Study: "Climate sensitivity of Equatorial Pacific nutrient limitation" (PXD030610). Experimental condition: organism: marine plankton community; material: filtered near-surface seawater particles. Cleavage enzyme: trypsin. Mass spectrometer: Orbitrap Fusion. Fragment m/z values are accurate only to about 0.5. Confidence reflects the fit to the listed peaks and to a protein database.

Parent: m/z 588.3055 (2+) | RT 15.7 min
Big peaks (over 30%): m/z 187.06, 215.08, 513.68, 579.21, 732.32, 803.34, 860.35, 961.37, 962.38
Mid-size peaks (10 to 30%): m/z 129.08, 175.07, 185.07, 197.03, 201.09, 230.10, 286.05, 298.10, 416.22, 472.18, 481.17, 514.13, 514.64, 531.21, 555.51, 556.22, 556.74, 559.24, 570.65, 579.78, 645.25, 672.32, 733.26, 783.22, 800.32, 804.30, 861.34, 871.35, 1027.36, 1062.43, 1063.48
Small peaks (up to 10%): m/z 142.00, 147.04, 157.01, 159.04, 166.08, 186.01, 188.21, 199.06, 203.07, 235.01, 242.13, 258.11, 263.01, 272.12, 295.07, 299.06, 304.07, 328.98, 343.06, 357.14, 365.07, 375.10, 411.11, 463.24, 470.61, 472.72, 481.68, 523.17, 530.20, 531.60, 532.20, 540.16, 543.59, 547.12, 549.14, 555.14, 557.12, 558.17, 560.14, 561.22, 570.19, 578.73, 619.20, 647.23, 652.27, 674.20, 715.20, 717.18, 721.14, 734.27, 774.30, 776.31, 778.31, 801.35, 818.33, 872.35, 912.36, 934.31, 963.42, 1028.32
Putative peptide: ITTGASNDLQR (almost certain)
Monoisotopic mass: 1174.5942 Da | Intensity explained: 45% | Bonds covered: 7 of 10 | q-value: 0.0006 | Residues the ladder does not order: S6-D8, L9-Q10
Assignments:
157.01 y1-18
175.07 y1
187.06 a2
197.03 b2-18
215.08 b2
286.05 y2-17
298.10 b3-18
416.22 y3
481.17 y9^2
531.21 y4 or b6
579.21 precursor-18^2
645.25 y5 or b7
715.20 y6-17
732.32 y6
733.26 y6 iso1
803.34 y7
804.30 y7 iso1
860.35 y8
861.34 y8 iso1
961.37 y9
962.38 y9 iso1
1062.43 y10